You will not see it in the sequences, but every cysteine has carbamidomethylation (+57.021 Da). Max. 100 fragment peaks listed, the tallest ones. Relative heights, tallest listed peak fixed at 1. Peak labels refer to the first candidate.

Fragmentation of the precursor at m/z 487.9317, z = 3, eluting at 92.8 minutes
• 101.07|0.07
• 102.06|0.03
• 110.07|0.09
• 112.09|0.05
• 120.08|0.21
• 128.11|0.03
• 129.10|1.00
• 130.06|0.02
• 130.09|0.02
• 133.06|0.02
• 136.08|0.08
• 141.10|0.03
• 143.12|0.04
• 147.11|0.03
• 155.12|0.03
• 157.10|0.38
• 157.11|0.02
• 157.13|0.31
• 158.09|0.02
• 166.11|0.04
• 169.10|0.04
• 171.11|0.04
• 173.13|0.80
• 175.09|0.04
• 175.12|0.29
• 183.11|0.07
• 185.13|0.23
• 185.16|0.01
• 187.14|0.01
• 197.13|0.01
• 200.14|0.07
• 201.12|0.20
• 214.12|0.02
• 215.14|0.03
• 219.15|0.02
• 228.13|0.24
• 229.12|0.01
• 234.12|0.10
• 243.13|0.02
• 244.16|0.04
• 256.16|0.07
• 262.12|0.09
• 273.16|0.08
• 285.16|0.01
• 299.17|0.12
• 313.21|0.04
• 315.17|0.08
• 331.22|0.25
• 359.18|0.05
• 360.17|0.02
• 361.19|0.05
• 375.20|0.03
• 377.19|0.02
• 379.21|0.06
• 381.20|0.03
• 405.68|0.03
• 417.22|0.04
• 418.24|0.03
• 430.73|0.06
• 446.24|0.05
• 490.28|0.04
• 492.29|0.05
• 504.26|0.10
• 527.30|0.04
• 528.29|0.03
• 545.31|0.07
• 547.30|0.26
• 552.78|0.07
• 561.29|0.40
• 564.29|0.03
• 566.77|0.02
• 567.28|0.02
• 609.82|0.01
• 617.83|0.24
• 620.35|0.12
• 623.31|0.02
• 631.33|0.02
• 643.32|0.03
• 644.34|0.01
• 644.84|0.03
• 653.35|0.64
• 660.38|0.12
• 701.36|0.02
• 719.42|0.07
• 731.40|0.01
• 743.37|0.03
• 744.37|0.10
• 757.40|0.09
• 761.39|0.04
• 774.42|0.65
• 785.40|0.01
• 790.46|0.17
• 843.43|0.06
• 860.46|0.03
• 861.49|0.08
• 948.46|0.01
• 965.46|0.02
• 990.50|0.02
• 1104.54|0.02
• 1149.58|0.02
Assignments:
ion	m/z
y1 +R	175.12
y2 +R	331.22
y2²⁺	166.11
y4 +VD	545.31
y4²⁺	273.16
y6 +TD	761.39
y6²⁺	381.20
y7 +V	860.46
y7²⁺	430.73
y8²⁺ +F	504.26
y9²⁺ +N	561.29
y10²⁺ +I	617.83
y11²⁺ +A	653.35
b2 +GV	157.10
b3 +A	228.13
b12²⁺	644.34
y1-H2O	157.11
y1-NH3	158.09
y2-H2O	313.21
y4-H2O	527.30
y4-NH3	528.29
y5-NH3	643.32
y6-H2O	743.37
y6-NH3	744.37
y7-NH3	843.43
y8-NH3	990.50
y9-NH3	1104.54
y9-NH3²⁺	552.78
y11-NH3²⁺	644.84
a2	129.10
a3	200.14
parent²⁺	731.40
VA-CO internal	143.12
AI-CO internal	157.13
VA internal	171.11
VT-CO internal	173.13
VT-H2O internal	183.11
AI internal	185.13
VT internal	201.12
NF-CO internal	234.12
NF internal	262.12
AIN internal	299.17
NFV internal	361.19
INF internal	375.20
AINF internal	446.24
Imm-R-NH3	112.09
Imm-F	120.08
Proposed sequence: GVAINFVTDVDRR
Reliability: secure
Modifications: none | Chemical formula: C63H104N20O20 | Precursor mass error: -0.2 ppm | From protein: Eukaryotic initiation factor 4A (AaeL_AAEL013359, A6KW71) | Residues: 368-380 | Organism: Aedes aegypti | Measured neutral mass: 1460.773 Da

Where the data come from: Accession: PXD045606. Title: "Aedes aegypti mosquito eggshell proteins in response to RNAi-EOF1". The sample comes from Aedes aegypti aegypti. The sample: material: eggshell from mature ovarian follicles; extract: 6 M guanidine hydrochloride extraction, gel band; time: 4 days after blood meal. The sample was digested using trypsin. The mass spectrometer used for acquisition was Q Exactive Plus.